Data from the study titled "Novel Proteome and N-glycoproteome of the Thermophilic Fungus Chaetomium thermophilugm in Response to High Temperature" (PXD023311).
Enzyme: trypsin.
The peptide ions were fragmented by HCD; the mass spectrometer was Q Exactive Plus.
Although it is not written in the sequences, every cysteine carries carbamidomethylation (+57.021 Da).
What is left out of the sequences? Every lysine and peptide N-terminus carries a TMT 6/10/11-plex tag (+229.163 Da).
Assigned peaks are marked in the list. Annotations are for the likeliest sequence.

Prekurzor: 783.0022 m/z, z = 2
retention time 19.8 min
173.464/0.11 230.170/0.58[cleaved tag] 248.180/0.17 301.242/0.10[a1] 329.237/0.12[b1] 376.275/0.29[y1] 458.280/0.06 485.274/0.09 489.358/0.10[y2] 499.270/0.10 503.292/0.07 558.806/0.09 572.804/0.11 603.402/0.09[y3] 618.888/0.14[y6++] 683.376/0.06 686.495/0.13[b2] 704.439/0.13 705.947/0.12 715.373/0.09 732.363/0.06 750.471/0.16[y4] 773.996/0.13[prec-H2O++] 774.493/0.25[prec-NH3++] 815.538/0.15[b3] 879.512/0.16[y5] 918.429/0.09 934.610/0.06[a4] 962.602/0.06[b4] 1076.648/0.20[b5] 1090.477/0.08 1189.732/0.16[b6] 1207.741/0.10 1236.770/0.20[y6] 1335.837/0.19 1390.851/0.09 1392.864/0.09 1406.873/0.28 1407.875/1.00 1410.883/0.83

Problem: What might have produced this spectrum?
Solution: VKEFNLK (firm)

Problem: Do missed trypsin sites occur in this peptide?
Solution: 1 in total, after K2.

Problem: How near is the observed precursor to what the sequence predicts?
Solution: m/z calculated: 783.0051. Resulting error: -3.7 ppm.